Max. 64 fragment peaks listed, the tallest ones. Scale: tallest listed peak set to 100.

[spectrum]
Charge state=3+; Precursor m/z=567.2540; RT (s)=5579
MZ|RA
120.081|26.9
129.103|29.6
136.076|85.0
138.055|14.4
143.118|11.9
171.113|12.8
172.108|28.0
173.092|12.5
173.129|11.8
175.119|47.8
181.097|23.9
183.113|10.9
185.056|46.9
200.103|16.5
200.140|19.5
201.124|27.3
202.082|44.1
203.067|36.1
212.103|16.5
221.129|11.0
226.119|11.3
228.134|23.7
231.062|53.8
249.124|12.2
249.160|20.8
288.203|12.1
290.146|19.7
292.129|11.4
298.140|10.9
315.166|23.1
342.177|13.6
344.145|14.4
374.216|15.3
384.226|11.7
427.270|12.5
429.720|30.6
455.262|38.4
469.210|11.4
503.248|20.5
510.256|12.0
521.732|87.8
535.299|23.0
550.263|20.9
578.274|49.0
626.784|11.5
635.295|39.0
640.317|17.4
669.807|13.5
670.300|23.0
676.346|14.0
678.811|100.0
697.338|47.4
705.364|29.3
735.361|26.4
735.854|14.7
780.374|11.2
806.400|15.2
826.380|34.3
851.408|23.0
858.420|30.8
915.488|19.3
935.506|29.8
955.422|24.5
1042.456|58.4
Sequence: DDLSNLSEEGHEQAR (confidence 0.99)
Formula: C67H106N22O30; Calculated mass: 1698.7445 Da; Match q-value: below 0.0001; Neutral mass: 1698.740 Da; Residues whose order the peaks leave open: H11-E12, Q13-A14
Ion assignments: 172.11 internal QA-CO | 173.13 internal LS-CO | 175.12 y1 | 183.11 internal LS-H2O | 200.10 internal QA | 200.14 internal NL-CO | 201.12 internal LS | 202.08 internal SN | 203.07 a2 | 228.13 internal NL | 231.06 b2 | 315.17 internal LSN | 344.15 b3 | 374.22 y3 | 469.21 y8-H2O²⁺ | 521.73 y9²⁺ | 578.27 y10²⁺ | 626.78 y11-NH3²⁺ | 635.30 y11²⁺ | 640.32 y5 | 669.81 y12-H2O²⁺ | 670.30 y12-NH3²⁺ | 678.81 y12²⁺ | 697.34 y6 | 826.38 y7 | 955.42 y8 | 1042.46 y9

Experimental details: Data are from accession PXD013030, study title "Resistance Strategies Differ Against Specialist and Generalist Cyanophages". Conditions of this sample: organism: Synechococcus; treatment: cyanophage infection. Protein cleavage by trypsin. Instrument used: Q Exactive. Fragmentation used: HCD.